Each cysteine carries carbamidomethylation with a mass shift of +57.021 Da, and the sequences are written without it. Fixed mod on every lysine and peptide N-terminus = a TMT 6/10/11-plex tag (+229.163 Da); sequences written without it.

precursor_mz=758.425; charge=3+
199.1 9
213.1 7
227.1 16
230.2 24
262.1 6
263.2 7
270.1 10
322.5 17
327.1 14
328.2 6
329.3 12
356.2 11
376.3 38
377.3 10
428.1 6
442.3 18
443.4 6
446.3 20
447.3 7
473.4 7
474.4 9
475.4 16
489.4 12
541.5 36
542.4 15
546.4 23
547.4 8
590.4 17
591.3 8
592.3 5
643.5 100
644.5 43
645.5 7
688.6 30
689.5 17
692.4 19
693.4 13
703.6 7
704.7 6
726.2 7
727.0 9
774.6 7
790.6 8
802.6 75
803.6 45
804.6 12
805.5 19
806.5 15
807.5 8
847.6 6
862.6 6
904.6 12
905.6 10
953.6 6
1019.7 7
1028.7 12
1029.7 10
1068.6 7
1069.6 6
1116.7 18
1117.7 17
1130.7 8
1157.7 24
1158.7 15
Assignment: VLVFNPEEPDGGFPGLK
Estimated confidence: 0.99
PTMs: only the fixed ones | Elemental formula: C101[13C]8H167N21[15N]2O29 | Calculated mass: 2272.2509 Da | Explained intensity: 61% | Cleavages seen: 15 of 16 | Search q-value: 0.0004 | Taxon: Homo sapiens
Matched peaks: 322.5 y4++, 329.3 b1, 376.3 y1, 377.3 y1 isotope, 442.3 b2, 443.4 b2 isotope, 489.4 y2, 541.5 b3, 542.4 b3 isotope, 546.4 y3, 547.4 y3 isotope, 643.5 y4, 644.5 y4 isotope, 688.6 b4, 689.5 b4 isotope, 774.6 a5, 790.6 y5, 802.6 b5, 803.6 b5 isotope, 847.6 y6, 904.6 y7, 1019.7 y8, 1028.7 b7, 1116.7 y9, 1157.7 b8, 1158.7 b8 isotope

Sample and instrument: Taxonomy: Homo sapiens. Digested with trypsin. Spectra were recorded on Orbitrap Fusion using HCD fragmentation. Low-resolution MS/MS; allow 0.5 m/z on fragment masses.